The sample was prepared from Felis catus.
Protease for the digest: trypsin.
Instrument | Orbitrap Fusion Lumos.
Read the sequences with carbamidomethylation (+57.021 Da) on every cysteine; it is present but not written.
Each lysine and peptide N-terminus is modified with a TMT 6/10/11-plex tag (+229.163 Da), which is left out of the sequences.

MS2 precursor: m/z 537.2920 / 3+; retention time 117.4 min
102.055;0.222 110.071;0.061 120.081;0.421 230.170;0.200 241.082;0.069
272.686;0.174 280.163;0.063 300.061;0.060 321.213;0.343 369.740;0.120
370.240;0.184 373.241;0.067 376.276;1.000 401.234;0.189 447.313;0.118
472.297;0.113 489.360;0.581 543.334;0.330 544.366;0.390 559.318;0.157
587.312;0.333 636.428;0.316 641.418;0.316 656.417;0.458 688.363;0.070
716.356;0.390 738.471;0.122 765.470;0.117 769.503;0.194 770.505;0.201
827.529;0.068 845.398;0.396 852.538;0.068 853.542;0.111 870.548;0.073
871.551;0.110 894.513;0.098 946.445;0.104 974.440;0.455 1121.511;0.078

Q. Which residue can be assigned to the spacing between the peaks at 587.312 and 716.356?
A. Observed difference: 129.044. Matching residue: glutamate (E). Residue mass: 129.043.

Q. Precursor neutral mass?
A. 1608.854 Da = 3 × (m/z − 1.00728).

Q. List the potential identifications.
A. {"GNWEEEFIK": 0.99}

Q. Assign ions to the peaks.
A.
* 376.28 = y1+
* 489.36 = y2+
* 636.43 = y3+
* 765.47 = y4+
* 894.51 = y5+
* 401.23 = b2+
* 587.31 = b3+
* 716.36 = b4+
* 845.40 = b5+
* 974.44 = b6+
* 1121.51 = b7+
* 373.24 = a2+
* 559.32 = a3+
* 688.36 = a4+
* 946.45 = a6+
* 102.06 = immonium E
* 120.08 = immonium F
* 230.17 = cleaved tag
Apparently also in the isolation window: LEAIITPPPAK/3 at m/z 536.68, with y2+ 447.31, b2+ 472.30, b3+ 543.33, y3+ 544.37, y4+ 641.42, b4+ 656.42, y5+ 738.47, b5+ 769.50, b6+ 870.55